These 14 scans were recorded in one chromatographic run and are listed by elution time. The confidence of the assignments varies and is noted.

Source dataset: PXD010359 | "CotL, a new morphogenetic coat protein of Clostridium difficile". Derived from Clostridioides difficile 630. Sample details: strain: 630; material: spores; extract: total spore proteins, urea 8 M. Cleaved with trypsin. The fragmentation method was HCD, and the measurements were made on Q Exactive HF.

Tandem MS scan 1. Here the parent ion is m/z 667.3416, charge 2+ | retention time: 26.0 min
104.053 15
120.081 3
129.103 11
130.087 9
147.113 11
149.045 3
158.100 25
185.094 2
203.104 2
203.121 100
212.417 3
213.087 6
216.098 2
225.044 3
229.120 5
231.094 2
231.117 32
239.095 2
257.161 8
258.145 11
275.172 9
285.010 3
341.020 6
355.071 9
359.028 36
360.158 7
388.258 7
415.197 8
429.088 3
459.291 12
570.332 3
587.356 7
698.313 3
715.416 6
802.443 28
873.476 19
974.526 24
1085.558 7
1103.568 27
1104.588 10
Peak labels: {"147.11": "y1 +K", "275.17": "y2 +Q", "388.26": "y3 +I", "459.29": "y4 +A", "587.36": "y5 +Q", "715.42": "y6 +Q", "802.44": "y7 +S", "873.48": "y8 +A", "974.53": "y9 +T", "1103.57": "y10 +E", "231.12": "b2 +MV", "360.16": "b3 +E", "129.10": "y1-H2O", "130.09": "y1-NH3", "257.16": "y2-H2O", "258.15": "y2-NH3", "570.33": "y5-NH3", "1085.56": "y10-H2O", "203.12": "a2", "216.10": "SQ internal", "229.12": "VE internal", "415.20": "ASQQ internal", "104.05": "imm. M"}
Proposed peptide: MVETASQQAIQK (99%)
Precursor mass error: -1.6 ppm | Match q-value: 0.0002 | Species: Clostridioides difficile | Measured neutral mass: 1332.669 Da | Residues the ladder does not order: M1-V2

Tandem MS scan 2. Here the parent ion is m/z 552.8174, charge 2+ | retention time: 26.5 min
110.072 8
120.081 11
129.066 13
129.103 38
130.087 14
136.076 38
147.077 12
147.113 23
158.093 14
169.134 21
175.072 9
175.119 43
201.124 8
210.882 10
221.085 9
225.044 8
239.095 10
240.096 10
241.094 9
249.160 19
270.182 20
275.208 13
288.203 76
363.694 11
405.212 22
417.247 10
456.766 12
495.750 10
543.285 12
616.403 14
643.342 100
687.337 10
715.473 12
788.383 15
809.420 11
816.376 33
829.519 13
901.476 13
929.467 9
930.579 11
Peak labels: {"147.11": "y1 +K", "275.21": "y2 +K", "616.40": "y5 +DLI", "715.47": "y6 +V", "829.52": "y7 +N", "175.07": "b2 +SS", "129.10": "y1-H2O", "130.09": "y1-NH3", "147.08": "a2"}
Proposed peptide: SSTNVDLIKK (99%)
Precursor mass error: +1.5 ppm | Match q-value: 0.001 | Species: Clostridioides difficile | Measured neutral mass: 1103.620 Da | Residues the ladder does not order: D6-I8

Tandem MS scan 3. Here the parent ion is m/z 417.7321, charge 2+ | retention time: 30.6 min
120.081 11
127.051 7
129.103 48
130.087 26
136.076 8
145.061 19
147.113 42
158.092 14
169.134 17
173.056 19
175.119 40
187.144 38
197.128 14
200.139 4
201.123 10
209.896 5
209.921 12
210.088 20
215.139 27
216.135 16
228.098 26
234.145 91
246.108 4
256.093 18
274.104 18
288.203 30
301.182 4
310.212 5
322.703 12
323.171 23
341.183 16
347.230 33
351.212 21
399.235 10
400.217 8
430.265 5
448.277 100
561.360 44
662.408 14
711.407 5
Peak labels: {"147.11": "y1 +K", "234.15": "y2 +S", "347.23": "y3 +L", "448.28": "y4 +T", "561.36": "y5 +I", "662.41": "y6 +T", "173.06": "b2 +DG", "274.10": "b3 +T", "129.10": "y1-H2O", "130.09": "y1-NH3", "216.14": "y2-H2O", "430.27": "y4-H2O", "322.70": "y6-H2O^2+", "351.21": "y7-H2O^2+", "256.09": "b3-H2O", "145.06": "a2", "246.11": "a3", "187.14": "TI-CO internal", "197.13": "TI-H2O internal", "201.12": "LS internal", "215.14": "TI internal"}
Proposed peptide: DGTITLSK (99%)
Precursor mass error: +0.2 ppm | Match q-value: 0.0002 | Species: Clostridioides difficile | Measured neutral mass: 833.450 Da | Residues the ladder does not order: D1-G2

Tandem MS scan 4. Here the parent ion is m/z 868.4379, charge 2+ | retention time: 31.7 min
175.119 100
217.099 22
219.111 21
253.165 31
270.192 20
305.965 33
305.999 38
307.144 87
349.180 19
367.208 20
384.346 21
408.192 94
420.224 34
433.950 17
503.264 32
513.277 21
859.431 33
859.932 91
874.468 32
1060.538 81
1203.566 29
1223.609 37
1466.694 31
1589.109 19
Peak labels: {"175.12": "y1 +R", "349.18": "y3 +SS", "420.22": "y4 +A", "874.47": "y8", "1060.54": "y10 +GE", "1223.61": "y11 +Y", "1466.69": "y13 +NE", "270.19": "b2 +LR", "513.28": "b4 +NE", "1203.57": "b10", "253.17": "b2-NH3", "367.21": "b3-NH3", "859.43": "precursor-H2O^2+", "859.93": "precursor-NH3^2+"}
Proposed peptide: LRNEYGEQNVIASSR (99%)
Precursor mass error: -2.1 ppm | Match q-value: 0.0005 | Species: Clostridioides difficile | Measured neutral mass: 1734.861 Da | Residues the ladder does not order: L1-R2, N3-E4, G6-E7, Q8-V10

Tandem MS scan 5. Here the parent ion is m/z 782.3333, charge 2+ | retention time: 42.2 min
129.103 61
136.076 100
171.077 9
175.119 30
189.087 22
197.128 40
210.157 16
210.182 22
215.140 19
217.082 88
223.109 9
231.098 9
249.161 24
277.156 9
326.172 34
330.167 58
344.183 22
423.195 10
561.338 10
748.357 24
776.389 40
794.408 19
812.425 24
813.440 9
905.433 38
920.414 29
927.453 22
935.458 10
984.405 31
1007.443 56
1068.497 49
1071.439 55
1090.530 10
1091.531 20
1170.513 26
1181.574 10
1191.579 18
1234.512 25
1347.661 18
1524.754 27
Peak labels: {"423.20": "y3 +M[+15.9949]EK", "984.41": "y8", "1071.44": "y9 +S", "1234.51": "y10 +Y", "217.08": "b2 +TD", "330.17": "b3 +L", "129.10": "y1-H2O", "920.41": "y8-CH4SO", "1007.44": "y9-CH4SO", "1170.51": "y10-CH4SO", "189.09": "a2", "136.08": "imm. Y"}
Proposed peptide: TDLYSGDFNQM[+15.9949]EK (90%)
Precursor mass error: -2.5 ppm | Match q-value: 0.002 | Species: Clostridioides difficile | Measured neutral mass: 1562.652 Da | Residues the ladder does not order: T1-D2, G6-Q10, M11-K13

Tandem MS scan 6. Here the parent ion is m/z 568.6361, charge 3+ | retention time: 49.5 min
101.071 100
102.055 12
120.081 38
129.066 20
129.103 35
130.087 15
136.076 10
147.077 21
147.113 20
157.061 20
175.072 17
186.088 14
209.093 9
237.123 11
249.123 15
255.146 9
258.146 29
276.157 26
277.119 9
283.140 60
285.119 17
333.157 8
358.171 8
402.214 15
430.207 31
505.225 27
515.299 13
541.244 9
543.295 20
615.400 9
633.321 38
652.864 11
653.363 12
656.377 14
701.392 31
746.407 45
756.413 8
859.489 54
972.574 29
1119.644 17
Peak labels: {"147.11": "y1 +K", "276.16": "y2 +E", "505.23": "y4 +ND", "633.32": "y5 +K", "746.41": "y6 +I", "859.49": "y7 +I", "972.57": "y8 +I", "1119.64": "y9 +F", "652.86": "y11^2+ +GQ", "701.39": "y12^2+ +P", "175.07": "b2 +SS", "129.10": "y1-H2O", "130.09": "y1-NH3", "258.15": "y2-H2O", "756.41": "y13-H2O^2+", "157.06": "b2-H2O", "285.12": "b3-H2O", "147.08": "a2", "186.09": "GQ internal", "283.14": "QPG internal", "333.16": "GQF internal", "358.17": "KND internal", "430.21": "PGQF internal", "543.30": "PGQFI internal", "656.38": "PGQFII internal", "101.07": "imm. Q", "102.06": "imm. E", "120.08": "imm. F", "653.36": "y11^2+ M+1"}
Proposed peptide: SSQPGQFIIIKNDEK (99%)
Precursor mass error: -1.5 ppm | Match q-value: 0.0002 | Species: Clostridioides difficile | Measured neutral mass: 1702.886 Da | Residues the ladder does not order: G5-Q6, N12-D13

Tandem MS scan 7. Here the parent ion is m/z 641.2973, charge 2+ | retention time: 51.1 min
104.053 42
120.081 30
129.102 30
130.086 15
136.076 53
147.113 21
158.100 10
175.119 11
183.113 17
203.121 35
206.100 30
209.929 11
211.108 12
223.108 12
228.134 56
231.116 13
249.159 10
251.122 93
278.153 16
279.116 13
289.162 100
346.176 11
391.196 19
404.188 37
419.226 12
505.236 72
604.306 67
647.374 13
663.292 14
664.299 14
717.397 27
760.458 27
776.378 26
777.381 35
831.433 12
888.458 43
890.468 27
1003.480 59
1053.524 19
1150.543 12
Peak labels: {"147.11": "y1 +K", "278.15": "y2 +M", "129.10": "y1-H2O", "130.09": "y1-NH3", "104.05": "imm. M"}
Proposed peptide: ANM[+15.9949]NDLESIMK (60%); alternatively something else (40%)
Measured neutral mass: 1280.580 Da
Likely co-fragmented peptide: LNYLLEDSNAK [z=2] - b2 228.13, b3 391.20, y4 419.23, y6 663.29, y7 776.38

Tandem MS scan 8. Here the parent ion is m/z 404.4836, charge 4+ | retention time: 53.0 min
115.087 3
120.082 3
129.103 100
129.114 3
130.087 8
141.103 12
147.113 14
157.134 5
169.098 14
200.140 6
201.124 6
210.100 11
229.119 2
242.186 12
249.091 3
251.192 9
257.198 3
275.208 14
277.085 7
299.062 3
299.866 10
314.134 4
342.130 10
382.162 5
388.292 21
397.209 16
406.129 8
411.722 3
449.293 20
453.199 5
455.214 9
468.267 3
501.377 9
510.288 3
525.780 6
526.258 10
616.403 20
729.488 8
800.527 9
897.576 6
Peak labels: {"147.11": "y1 +K", "275.21": "y2 +K", "388.29": "y3 +L", "501.38": "y4 +I", "251.19": "y4^2+", "616.40": "y5 +D", "729.49": "y6 +I", "800.53": "y7 +A", "897.58": "y8 +P", "449.29": "y8^2+", "299.87": "y8^3+", "277.09": "b2 +M[+15.9949]E", "406.13": "b3 +E", "129.10": "y1-H2O", "130.09": "y1-NH3", "257.20": "y2-H2O", "342.13": "b3-CH4SO", "455.21": "b4-CH4SO", "249.09": "a2", "397.21": "PAID internal"}
Proposed peptide: M[+15.9949]EELAKPAIDILKK (99%)
Precursor mass error: -0.6 ppm | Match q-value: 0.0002 | Species: Clostridioides difficile | Measured neutral mass: 1613.905 Da | Residues the ladder does not order: M1-E2, L4-K6

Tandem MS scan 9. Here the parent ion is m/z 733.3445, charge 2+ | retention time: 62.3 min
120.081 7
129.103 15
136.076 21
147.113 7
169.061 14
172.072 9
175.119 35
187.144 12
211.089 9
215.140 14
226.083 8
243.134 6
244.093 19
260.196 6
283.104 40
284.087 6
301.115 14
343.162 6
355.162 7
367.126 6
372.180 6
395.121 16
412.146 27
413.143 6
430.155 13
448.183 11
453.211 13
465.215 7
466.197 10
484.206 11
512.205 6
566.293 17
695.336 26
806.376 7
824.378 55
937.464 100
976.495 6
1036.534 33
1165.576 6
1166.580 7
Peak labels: {"175.12": "y1 +R", "453.21": "y3 +YD", "566.29": "y4 +I", "695.34": "y5 +E", "824.38": "y6 +E", "937.46": "y7 +I", "1036.53": "y8 +V", "1165.58": "y9 +E", "301.12": "b3 +EGN", "430.16": "b4 +E", "806.38": "y6-H2O", "169.06": "b2-H2O", "283.10": "b3-H2O", "284.09": "b3-NH3", "412.15": "b4-H2O", "172.07": "GN internal", "215.14": "IE-CO internal", "226.08": "NE-H2O internal", "243.13": "IE internal", "244.09": "NE internal", "343.16": "NEV internal", "372.18": "IEE internal", "136.08": "imm. Y", "1166.58": "y9 M+1"}
Proposed peptide: EGNEVIEEIYDR (99%)
Precursor mass error: +0.8 ppm | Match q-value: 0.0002 | Species: Clostridioides difficile | Measured neutral mass: 1464.674 Da | Residues the ladder does not order: E1-N3, Y10-D11

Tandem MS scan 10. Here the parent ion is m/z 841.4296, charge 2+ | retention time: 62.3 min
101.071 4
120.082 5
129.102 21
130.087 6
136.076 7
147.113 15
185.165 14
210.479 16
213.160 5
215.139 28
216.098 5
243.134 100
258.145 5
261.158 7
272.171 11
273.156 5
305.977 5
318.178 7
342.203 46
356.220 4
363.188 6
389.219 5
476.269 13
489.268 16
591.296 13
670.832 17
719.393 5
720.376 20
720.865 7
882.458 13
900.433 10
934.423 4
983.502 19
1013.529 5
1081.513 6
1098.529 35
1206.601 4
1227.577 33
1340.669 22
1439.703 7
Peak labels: {"147.11": "y1 +K", "363.19": "y3 +SE", "476.27": "y4 +L", "591.30": "y5 +D", "719.39": "y6 +K", "882.46": "y7 +Y", "983.50": "y8 +T", "1098.53": "y9 +D", "1227.58": "y10 +E", "1340.67": "y11 +L", "670.83": "y11^2+", "1439.70": "y12 +V", "720.38": "y12^2+", "243.13": "b2 +LE", "342.20": "b3 +V", "1206.60": "b10", "129.10": "y1-H2O", "130.09": "y1-NH3", "258.15": "y2-H2O", "1081.51": "y9-NH3", "215.14": "a2", "185.17": "VL-CO internal", "213.16": "VL internal", "136.08": "imm. Y"}
Proposed peptide: LEVLEDTYKDLSEK (99%)
Precursor mass error: -0.7 ppm | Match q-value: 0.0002 | Species: Clostridioides difficile | Measured neutral mass: 1680.845 Da | Residues the ladder does not order: L1-E2, S12-E13

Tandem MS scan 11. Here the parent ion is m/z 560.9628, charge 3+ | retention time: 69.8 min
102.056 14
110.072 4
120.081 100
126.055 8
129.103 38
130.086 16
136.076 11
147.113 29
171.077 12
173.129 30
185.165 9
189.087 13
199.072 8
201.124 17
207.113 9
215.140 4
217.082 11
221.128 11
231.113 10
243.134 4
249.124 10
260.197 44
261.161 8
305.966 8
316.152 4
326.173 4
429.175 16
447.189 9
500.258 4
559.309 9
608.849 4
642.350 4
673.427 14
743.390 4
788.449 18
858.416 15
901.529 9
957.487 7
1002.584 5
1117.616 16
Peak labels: {"147.11": "y1 +K", "260.20": "y2 +I", "673.43": "y6", "788.45": "y7 +D", "901.53": "y8 +L", "1002.58": "y9 +T", "1117.62": "y10 +D", "559.31": "y10^2+", "608.85": "y11^2+ +V", "217.08": "b2 +ES", "129.10": "y1-H2O", "130.09": "y1-NH3", "199.07": "b2-H2O", "447.19": "b4-H2O", "102.06": "a1", "189.09": "a2", "173.13": "TV-CO internal", "201.12": "TV internal", "215.14": "TL internal", "221.13": "FT-CO internal", "231.11": "FT-H2O internal", "249.12": "FT internal", "316.15": "TVD internal", "120.08": "imm. F"}
Proposed peptide: ESFTVDTLDGIKDIK (99%)
Precursor mass error: +2.8 ppm | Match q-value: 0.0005 | Species: Clostridioides difficile | Measured neutral mass: 1679.867 Da | Residues the ladder does not order: E1-S2, F3-T4, G10-D13

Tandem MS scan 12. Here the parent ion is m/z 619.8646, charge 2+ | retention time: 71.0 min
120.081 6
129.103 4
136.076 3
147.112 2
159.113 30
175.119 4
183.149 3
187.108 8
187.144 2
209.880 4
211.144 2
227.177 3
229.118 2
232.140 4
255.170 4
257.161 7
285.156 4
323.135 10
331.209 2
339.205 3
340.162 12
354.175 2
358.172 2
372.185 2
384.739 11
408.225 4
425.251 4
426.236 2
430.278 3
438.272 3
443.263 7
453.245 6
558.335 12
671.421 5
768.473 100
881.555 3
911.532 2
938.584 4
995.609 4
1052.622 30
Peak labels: {"175.12": "y1 +R", "232.14": "y2 +G", "331.21": "y3 +V", "430.28": "y4 +V", "558.34": "y6 +GA", "671.42": "y7 +L", "768.47": "y8 +P", "384.74": "y8^2+", "881.56": "y9 +L", "938.58": "y10 +G", "995.61": "y11 +G", "1052.62": "y12 +G", "187.11": "b2 +SV", "358.17": "b5 +GGG", "340.16": "b5-H2O", "453.25": "b6-H2O", "159.11": "a2", "183.15": "LP-CO internal", "211.14": "LP internal", "285.16": "GGGL internal", "339.21": "PLGA internal", "438.27": "PLGAV internal"}
Proposed peptide: SVGGGLPLGAVVGR (99%)
Precursor mass error: +0.3 ppm | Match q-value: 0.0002 | Species: Clostridioides difficile | Measured neutral mass: 1237.715 Da | Residues the ladder does not order: S1-V2, G9-A10

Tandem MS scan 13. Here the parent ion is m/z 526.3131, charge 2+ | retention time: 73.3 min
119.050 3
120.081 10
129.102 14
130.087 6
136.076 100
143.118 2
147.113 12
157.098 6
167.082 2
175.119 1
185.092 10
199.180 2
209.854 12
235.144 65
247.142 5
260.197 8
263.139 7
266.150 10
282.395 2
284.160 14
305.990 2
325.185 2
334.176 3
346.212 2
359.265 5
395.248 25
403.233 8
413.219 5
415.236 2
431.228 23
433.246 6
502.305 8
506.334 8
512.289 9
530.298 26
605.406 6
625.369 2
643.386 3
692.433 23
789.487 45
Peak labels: {"147.11": "y1 +K", "260.20": "y2 +I", "359.27": "y3 +V", "506.33": "y4 +F", "605.41": "y5 +V", "692.43": "y6 +S", "789.49": "y7 +P", "395.25": "y7^2+", "263.14": "b2 +VY", "129.10": "y1-H2O", "130.09": "y1-NH3", "235.14": "a2", "157.10": "PS-CO internal", "167.08": "PS-H2O internal", "185.09": "PS internal", "247.14": "VF internal", "266.15": "PSV-H2O internal", "284.16": "PSV internal", "334.18": "SVF internal", "346.21": "VFV internal", "431.23": "PSVF internal", "433.25": "SVFV internal", "530.30": "PSVFV internal", "120.08": "imm. F", "136.08": "imm. Y"}
Proposed peptide: VYPSVFVIK (99%)
Precursor mass error: +0.3 ppm | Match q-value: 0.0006 | Species: Clostridioides difficile | Measured neutral mass: 1050.612 Da | Residues the ladder does not order: V1-Y2

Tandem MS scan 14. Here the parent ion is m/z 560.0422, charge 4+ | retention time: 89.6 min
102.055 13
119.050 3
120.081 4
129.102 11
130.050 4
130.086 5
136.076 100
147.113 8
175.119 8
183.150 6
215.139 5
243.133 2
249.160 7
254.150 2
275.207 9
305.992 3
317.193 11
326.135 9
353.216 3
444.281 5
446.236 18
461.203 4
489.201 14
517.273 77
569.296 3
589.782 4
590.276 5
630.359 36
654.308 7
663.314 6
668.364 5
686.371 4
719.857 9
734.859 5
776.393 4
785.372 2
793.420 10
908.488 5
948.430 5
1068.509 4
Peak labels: {"147.11": "y1 +K", "275.21": "y2 +K", "908.49": "y8", "1068.51": "y9 +C[+57.0215]", "663.31": "y11^2+ +EQ", "719.86": "y12^2+ +I", "776.39": "y13^2+ +I", "686.37": "b7", "130.09": "y1-NH3", "446.24": "y8-NH3^2+", "589.78": "y10-H2O^2+", "590.28": "y10-NH3^2+", "654.31": "y11-H2O^2+", "353.22": "b4-H2O", "668.36": "b7-H2O", "129.10": "a2", "102.06": "imm. E", "120.08": "imm. F"}
Proposed peptide: VGTLVSEIIEQC[+57.0215]GGFKEDKK (90%)
Precursor mass error: -0.6 ppm | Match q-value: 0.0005 | Species: Clostridioides difficile | Measured neutral mass: 2236.140 Da | Residues the ladder does not order: V1-E7, E10-Q11, G13-D18